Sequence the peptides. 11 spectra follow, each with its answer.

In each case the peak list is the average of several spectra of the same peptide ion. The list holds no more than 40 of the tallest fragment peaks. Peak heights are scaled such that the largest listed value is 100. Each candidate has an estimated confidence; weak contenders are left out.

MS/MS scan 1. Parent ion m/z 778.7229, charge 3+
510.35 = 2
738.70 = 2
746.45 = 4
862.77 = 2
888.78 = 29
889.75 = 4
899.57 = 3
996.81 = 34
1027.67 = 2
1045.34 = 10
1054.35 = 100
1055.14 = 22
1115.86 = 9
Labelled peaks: 510.35 [y4], 899.57 [y7], 1027.67 [y8], 888.78 [y14²⁺], 996.81 [y16²⁺], 1054.35 [y17²⁺], 1045.34 [y17-H2O²⁺]
First choice: NLDSEFVPFEEKEIFSLYK, probability 0.90
Chemical formula: C110H160N22O34; Matched intensity: 81%

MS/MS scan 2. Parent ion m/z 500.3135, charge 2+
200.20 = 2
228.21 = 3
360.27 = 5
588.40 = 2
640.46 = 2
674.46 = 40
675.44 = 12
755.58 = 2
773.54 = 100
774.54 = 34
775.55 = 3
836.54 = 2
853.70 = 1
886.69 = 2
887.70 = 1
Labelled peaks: 360.27 [y3], 674.46 [y6], 773.54 [y7], 886.69 [y8], 640.46 [b6], 228.21 [y2-H2O], 755.58 [y7-H2O], 836.54 [b8-NH3], 675.44 [y6 isotope], 774.54 [y7 isotope], 887.70 [y8 isotope]
First choice: LLVSNLNVK, probability 0.99
Chemical formula: C45H82N12O13; Matched intensity: 96%

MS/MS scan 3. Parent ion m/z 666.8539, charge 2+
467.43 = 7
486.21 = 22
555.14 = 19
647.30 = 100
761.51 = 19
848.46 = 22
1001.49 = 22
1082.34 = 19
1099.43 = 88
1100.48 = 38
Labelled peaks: 647.30 [y6], 467.43 [y9²⁺], 486.21 [b5], 1099.43 [b11], 555.14 [b6-H2O], 1082.34 [b11-NH3], 1100.48 [b11 isotope]
First choice: AVVESSLNEAVSK, probability 0.90
Chemical formula: C56H97N15O22; Matched intensity: 82%

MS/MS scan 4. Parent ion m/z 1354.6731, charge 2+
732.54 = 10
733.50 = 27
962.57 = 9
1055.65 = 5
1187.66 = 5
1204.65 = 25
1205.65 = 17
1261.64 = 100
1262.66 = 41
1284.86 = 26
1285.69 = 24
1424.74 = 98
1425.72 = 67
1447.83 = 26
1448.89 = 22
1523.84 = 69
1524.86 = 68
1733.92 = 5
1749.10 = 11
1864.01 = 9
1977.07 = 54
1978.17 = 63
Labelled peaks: 733.50 [y6], 1204.65 [y10], 1261.64 [y11], 1424.74 [y12], 1523.84 [y13], 1977.07 [y17], 732.54 [b6], 1284.86 [b11], 1447.83 [b12], 1187.66 [y10-NH3], 1733.92 [y15-NH3], 1055.65 [b9-NH3], 1205.65 [y10 isotope], 1262.66 [y11 isotope], 1285.69 [b11 isotope], 1425.72 [y12 isotope], 1448.89 [b12 isotope], 1524.86 [y13 isotope], 1978.17 [y17 isotope]
First choice: LIDIYNPENIVYGGWDINNMNLK, probability 0.90
Chemical formula: C123H186N30O37S; Matched intensity: 96%; Protein's organism: Plasmodium falciparum

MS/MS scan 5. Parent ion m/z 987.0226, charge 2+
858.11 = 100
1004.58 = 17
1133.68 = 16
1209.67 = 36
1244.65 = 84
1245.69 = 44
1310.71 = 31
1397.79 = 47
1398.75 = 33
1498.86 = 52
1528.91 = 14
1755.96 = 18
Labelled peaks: 1209.67 [y10], 1310.71 [y11], 1397.79 [y12], 1498.86 [y13], 1528.91 [b13], 1755.96 [b15], 1398.75 [y12 isotope]
First choice: YLVVTSTNIFNFENIAK, probability 0.90
Chemical formula: C92H141N21O27; Matched intensity: 47%

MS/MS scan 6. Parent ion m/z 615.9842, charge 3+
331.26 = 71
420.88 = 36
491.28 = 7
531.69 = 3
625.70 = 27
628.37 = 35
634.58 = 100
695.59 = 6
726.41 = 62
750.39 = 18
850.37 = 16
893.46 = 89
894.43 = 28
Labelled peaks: 331.26 [y3], 726.41 [y6], 420.88 [y7²⁺], 893.46 [b8], 634.58 [b11²⁺], 850.37 [b15²⁺], 625.70 [b11-H2O²⁺ or b11-NH3²⁺], 894.43 [b8 isotope]
First choice: DLEHSPTLINFTFPSK, probability 0.90
Chemical formula: C85H128N20O26; Matched intensity: 86%

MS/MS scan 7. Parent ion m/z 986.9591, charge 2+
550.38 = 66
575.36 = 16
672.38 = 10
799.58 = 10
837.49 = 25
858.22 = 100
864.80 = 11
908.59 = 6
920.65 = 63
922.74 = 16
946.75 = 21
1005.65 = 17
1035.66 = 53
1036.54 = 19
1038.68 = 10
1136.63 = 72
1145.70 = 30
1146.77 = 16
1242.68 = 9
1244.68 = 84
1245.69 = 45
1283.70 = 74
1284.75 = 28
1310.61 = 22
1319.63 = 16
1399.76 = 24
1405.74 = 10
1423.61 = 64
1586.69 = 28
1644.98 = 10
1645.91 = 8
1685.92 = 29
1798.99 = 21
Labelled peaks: 550.38 [y4], 920.65 [y7], 1035.66 [y8], 1136.63 [y9], 1283.70 [y10], 1644.98 [y13], 575.36 [b5], 837.49 [b7], 1310.61 [b11], 1423.61 [b12], 1586.69 [b13], 1685.92 [b14], 1798.99 [b15], 672.38 [b6-H2O], 1405.74 [b12-H2O], 1036.54 [y8 isotope], 1284.75 [y10 isotope], 1645.91 [y13 isotope]
First choice: AAWDMDFTDEQIYVLR, probability 0.99
Chemical formula: C89H129N21O28S; Matched intensity: 60%

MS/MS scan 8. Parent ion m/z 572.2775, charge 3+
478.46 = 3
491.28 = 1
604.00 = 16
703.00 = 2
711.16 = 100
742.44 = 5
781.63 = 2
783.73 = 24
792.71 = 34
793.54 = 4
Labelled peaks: 742.44 [y6], 604.00 [y10²⁺], 711.16 [y12²⁺], 792.71 [y13²⁺], 478.46 [b8-H2O²⁺], 783.73 [y13-H2O²⁺ or y13-NH3²⁺]
First choice: MYTIVEHVMVDSYK, probability 0.90
Chemical formula: C77H119N17O23S2; Matched intensity: 95%

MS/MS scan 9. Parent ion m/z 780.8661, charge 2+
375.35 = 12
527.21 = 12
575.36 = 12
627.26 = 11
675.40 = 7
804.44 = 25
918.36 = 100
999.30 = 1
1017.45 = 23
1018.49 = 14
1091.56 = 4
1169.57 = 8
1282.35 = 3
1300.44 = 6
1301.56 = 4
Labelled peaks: 375.35 [y3], 575.36 [y5], 804.44 [y7], 918.36 [y8], 1017.45 [y9], 1300.44 [b12], 999.30 [y9-H2O], 527.21 [b5-NH3], 1169.57 [b11-NH3], 1282.35 [b12-H2O], 1018.49 [y9 isotope], 1301.56 [b12 isotope]
First choice: SDNINVNNDVTNNK, probability 0.90
Chemical formula: C61H101N21O27; Matched intensity: 91%

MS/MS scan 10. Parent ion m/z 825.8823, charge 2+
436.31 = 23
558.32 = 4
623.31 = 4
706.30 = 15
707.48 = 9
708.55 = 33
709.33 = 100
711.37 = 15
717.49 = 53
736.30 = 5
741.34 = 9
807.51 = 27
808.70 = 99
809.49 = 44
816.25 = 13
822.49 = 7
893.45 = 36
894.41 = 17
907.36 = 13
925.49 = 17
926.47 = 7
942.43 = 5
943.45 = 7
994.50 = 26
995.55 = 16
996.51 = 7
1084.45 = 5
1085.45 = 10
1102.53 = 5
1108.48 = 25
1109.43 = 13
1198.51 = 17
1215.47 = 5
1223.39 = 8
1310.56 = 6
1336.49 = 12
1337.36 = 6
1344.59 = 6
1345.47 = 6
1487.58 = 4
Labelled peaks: 436.31 [y3], 709.33 [y5], 822.49 [y6], 893.45 [y7], 994.50 [y8], 1108.48 [y9], 1336.49 [y11], 942.43 [b9], 1102.53 [b10], 1215.47 [b11], 1344.59 [b12], 741.34 [b7-NH3], 925.49 [b9-NH3], 1084.45 [b10-H2O], 1085.45 [b10-NH3], 1198.51 [b11-NH3], 1487.58 [b13-NH3], 894.41 [y7 isotope], 926.47 [b9-NH3 isotope], 995.55 [y8 isotope], 1109.43 [y9 isotope], 1337.36 [y11 isotope], 1345.47 [b12 isotope]
First choice: SINNNNTALC[Carbamidomethyl]LEC[Carbamidomethyl]K, probability 0.99
Chemical formula: C65H111N21O25S2; Matched intensity: 51%

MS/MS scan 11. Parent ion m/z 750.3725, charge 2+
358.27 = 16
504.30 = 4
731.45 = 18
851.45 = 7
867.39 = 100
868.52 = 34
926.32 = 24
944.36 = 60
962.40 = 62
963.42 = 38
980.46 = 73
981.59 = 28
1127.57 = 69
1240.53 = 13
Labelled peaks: 867.39 [y7], 980.46 [y8], 1127.57 [y9], 962.40 [b9], 358.27 [y3-NH3], 944.36 [b9-H2O], 868.52 [y7 isotope], 963.42 [b9 isotope], 981.59 [y8 isotope]
First choice: SADVFIESLYNNK, probability 0.90
Chemical formula: C67H102N16O23; Matched intensity: 88%

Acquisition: The sample was sourced from Plasmodium falciparum. Spectra were acquired by CID fragmentation. Fragments were measured at unit resolution, so match them within 0.5 m/z.